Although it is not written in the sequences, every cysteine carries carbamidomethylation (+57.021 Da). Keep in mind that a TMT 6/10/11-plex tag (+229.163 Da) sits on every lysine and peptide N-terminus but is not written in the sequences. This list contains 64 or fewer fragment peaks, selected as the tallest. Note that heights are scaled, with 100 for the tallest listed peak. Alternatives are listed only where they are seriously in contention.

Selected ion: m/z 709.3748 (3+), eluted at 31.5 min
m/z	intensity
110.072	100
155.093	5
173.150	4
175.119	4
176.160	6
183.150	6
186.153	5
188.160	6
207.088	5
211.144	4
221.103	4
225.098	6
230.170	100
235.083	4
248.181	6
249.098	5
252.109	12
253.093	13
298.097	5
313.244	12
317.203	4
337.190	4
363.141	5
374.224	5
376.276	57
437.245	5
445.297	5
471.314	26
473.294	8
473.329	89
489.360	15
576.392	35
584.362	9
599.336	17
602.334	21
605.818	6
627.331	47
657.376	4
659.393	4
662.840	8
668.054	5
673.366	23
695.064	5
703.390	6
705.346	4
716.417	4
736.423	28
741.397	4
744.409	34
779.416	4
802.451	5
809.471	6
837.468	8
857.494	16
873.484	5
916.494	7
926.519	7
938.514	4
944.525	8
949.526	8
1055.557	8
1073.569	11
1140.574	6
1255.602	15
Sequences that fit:
1) SGVEAALSEHNEAEPK (prob. 99%)
Mods: only the fixed ones | Monoisotopic mass: 2125.1057 Da | Intensity explained: 60% | Backbone bonds with an ion: 13 of 15 | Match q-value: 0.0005 | Source protein: ubiquitinyl hydrolase 1 (Usp28, Q8BZ53) | Taxon: Mus musculus | Precursor neutral mass: 2125.103 Da | Order taken from the database: E12-E14
Assignments:
110.07	H immonium
230.17	cleaved tag
252.11	internal-HN
317.20	b1
374.22	b2
376.28	y1
445.30	a3
473.29	b3
473.33	y2
584.36	y3-H2O
602.33	b4
605.82	b10++
662.84	b11++
673.37	b5
716.42	a6
744.41	b6
802.45	y5
857.49	b7
916.49	y6
926.52	b8-H2O
944.53	b8
1055.56	b9-H2O
1073.57	b9

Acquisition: The sample material stems from Mus musculus. Sample conditions: strain: C57BL/6 background; material: tibialis anterior muscle; health: mixed: healthy and Duchenne muscular dystrophy models; multiplexed genotypes: wild type, mdx, mdx52 (3 mice each); fraction: IEF fraction 47. The proteins were cleaved with trypsin. MS/MS on Q Exactive, fragmentation by HCD.